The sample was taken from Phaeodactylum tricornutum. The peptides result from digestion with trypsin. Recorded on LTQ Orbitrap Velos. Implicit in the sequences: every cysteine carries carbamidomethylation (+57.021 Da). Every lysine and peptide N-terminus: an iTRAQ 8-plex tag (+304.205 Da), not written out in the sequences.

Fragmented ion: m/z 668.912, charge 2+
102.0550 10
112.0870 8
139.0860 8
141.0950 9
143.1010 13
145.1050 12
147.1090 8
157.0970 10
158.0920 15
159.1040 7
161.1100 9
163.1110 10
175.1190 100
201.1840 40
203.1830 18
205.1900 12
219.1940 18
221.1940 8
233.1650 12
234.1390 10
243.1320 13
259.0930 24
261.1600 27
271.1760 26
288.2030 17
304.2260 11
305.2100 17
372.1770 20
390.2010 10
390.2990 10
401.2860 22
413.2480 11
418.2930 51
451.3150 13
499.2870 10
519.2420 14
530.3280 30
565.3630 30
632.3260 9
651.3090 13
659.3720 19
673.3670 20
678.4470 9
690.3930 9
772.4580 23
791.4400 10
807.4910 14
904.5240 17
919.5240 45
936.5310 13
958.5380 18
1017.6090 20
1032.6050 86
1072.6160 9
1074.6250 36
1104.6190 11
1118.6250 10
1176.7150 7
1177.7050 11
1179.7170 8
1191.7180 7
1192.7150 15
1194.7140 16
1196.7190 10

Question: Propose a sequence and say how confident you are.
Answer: LFIEEILR, firm, 99%

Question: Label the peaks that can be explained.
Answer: y1 175.12 | b1 418.29 | y7 919.52 | y4 530.33 | b2 565.36 | y2-NH3 271.18 | y6 772.46 | y3 401.29 | int. IEE 372.18 | y5 659.37 | whole tag 305.21 | y2 288.20 | y1-NH3 158.09 | b4 807.49 | int. FIEE 519.24 | b5 936.53 | int. FIE 390.20 | a1 390.30 | immonium E 102.06 | b3 678.45 | immonium R-NH3 112.09

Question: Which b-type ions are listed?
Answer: b1, b2, b3, b4 and b5.

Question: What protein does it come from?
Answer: UDP-glucose 4-epimerase (GALE1, B5Y3S0), residues 164 to 171.